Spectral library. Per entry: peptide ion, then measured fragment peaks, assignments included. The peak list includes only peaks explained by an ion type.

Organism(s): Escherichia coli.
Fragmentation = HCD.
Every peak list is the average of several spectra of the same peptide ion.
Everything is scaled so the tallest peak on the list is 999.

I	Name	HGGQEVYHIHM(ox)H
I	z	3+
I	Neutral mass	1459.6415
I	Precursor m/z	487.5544
101.071	69 Imm-Q
102.055	57 Imm-E
104.053	27 Imm-M
110.071	999 Imm-H
136.076	166 Imm-Y
156.077	208 y1
167.093	29 a2
195.088	92 b2
239.114	99 y2-CH4SO
243.109	42 int(GGQ)
285.103	56 y2-H2O
303.112	54 y2
372.153	30 int(GGQE)
376.173	75 y3-CH4SO
380.167	100 b4
440.171	35 y3
454.703	48 b8²⁺
481.215	36 a5
489.254	55 y4-CH4SO
509.210	177 b5
580.283	55 a6
608.280	94 b6
743.352	33 a7
771.341	94 b7
789.384	27 y6-CH4SO
908.405	34 b8
Confidence in the match: 0.99

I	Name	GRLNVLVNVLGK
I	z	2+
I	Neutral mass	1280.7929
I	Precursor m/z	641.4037
129.102	710 y1-H2O
130.086	321 y1-NH3
143.118	56 int(LG-CO)
147.113	683 y1
171.113	50 int(LG)
186.124	281 y2-H2O
187.108	65 y2-NH3
197.104	55 b2-NH3
204.134	999 y2
317.218	472 y3
376.742	137 b7²⁺
416.288	78 y4
425.252	45 b8-NH3²⁺
433.764	192 b8²⁺
530.330	105 y5
540.328	113 b5
629.399	50 y6
632.887	81 precursor-NH3²⁺
653.409	248 b6
742.482	49 y7
866.521	642 b8
937.594	354 a9
965.590	545 b9
1050.679	215 a10
1078.673	435 b10
Confidence in the match: 0.99

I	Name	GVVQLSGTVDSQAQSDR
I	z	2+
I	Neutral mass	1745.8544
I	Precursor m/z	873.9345
101.071	119 Imm-Q
129.102	289 a2
157.097	255 b2
157.109	68 y1-H2O
175.119	509 y1
214.155	85 int(QL-CO)
228.134	619 int(VQ)
242.150	111 int(QL)
256.166	304 b3
341.216	20 int(VQL)
377.179	105 y3
384.225	94 b4
497.307	66 b5
505.236	83 y4
576.271	128 y5
737.350	53 y14-H2O²⁺
791.363	512 y7
906.390	328 y8
1005.459	252 y9
1106.510	336 y10
1163.529	609 y11
1232.552	126 y12-H2O
1233.533	26 y12-NH3
1250.561	999 y12
1363.639	398 y13
Confidence in the match: 0.99